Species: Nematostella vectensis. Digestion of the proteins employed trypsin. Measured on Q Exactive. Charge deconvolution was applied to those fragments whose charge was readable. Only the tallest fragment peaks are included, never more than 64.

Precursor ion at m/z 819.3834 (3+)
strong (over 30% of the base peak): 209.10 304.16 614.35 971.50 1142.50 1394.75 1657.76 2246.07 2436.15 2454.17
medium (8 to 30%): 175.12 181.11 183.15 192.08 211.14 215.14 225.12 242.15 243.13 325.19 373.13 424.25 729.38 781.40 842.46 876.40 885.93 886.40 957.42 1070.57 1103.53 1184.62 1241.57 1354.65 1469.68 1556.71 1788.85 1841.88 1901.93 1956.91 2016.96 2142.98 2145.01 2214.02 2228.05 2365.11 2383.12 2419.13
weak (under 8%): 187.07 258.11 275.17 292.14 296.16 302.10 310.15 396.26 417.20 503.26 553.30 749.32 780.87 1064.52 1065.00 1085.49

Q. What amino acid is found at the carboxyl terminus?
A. It is arginine (R).

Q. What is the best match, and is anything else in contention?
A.
1) ELAGEDAITSDIVGQAHMDEQAR | secure

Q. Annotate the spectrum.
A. [(175.12, "y1"), (503.26, "y4"), (749.32, "y6"), (957.42, "y8"), (1085.49, "y9"), (1142.50, "y10"), (1241.57, "y11"), (1354.65, "y12"), (1469.68, "y13"), (1556.71, "y14"), (1657.76, "y15"), (885.93, "y16++"), (1841.88, "y17"), (1956.91, "y18"), (2142.98, "y20"), (2214.02, "y21"), (243.13, "b2"), (225.12, "b2-H2O"), (296.16, "b3-H2O"), (215.14, "a2"), (242.15, "internal LAG"), (258.11, "internal AGE"), (302.10, "internal GED"), (373.13, "internal DEQ"), (417.20, "internal ITSD")]

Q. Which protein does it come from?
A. Vacuolar protein sorting-associated protein VTA1 homolog (NEMVEDRAFT_v1g94572, A7RV00), residues 68 to 90.

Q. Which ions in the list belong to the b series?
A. b2.